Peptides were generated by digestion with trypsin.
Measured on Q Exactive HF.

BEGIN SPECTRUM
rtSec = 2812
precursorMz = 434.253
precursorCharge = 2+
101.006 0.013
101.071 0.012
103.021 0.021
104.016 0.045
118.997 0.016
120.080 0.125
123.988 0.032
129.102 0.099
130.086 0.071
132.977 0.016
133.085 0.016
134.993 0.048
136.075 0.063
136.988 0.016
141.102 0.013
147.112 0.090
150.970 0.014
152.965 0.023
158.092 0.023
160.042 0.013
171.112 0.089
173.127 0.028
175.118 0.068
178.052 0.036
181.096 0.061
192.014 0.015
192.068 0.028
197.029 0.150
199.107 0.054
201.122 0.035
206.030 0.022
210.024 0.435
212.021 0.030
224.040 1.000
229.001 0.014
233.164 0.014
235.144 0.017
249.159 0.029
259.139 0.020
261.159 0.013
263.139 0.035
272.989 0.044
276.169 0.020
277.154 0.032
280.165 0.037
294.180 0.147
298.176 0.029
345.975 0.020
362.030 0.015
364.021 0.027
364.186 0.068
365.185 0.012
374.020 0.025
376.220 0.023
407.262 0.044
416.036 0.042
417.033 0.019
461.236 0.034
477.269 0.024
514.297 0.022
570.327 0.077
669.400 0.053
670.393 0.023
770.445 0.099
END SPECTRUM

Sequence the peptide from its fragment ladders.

Precursor (2+) at m/z 434.253: neutral mass 866.491 Da.

Here is the y series, read from the C-terminus and starting from water plus a proton (19.018):
y1 147.112: +128.094 = K
y2 294.180: +147.068 = F
y3 407.262: +113.082 = L/I
y4 570.327: +163.065 = Y
y5 669.400: +99.073 = V
y6 770.445: +101.045 = T
Subtract the last y ion from the whole peptide (MH+): 97.05 = P

b ladder, read from the N-terminal end, beginning with a proton (1.007):
b2 199.107: +198.100 = maybe P + T; order not shown
b3 298.176: +99.069 = V
b4 461.236: +163.060 = Y
(MH+ - H2O) less the final b ion: 388.25 = a gap, not read here

The peptide matched here is PTVYLFK; its mass is calculated as 866.490 Da. The masses do not tell L from I, so that choice is not read from the ladders.

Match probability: 0.99
What each peak is:
| m/z | ion |
|---|---|
| 294.180 | y2 |
| 120.080 | imm(F) |
| 129.102 | y1-H2O |
| 770.445 | y6 |
| 147.112 | y1 |
| 171.112 | a2 |
| 570.327 | y4 |
| 130.086 | y1-NH3 |
| 364.186 | TVY internal |
| 136.075 | imm(Y) |
| 181.096 | b2-H2O |
| 199.107 | b2 |
| 669.400 | y5 |
| 407.262 | y3 |
| 280.165 | b3-H2O |
| 461.236 | b4 |
| 277.154 | y2-NH3 |
| 298.176 | b3 |
| 477.269 | TVYL internal |
| 376.220 | VYL internal |
| 276.169 | y2-H2O |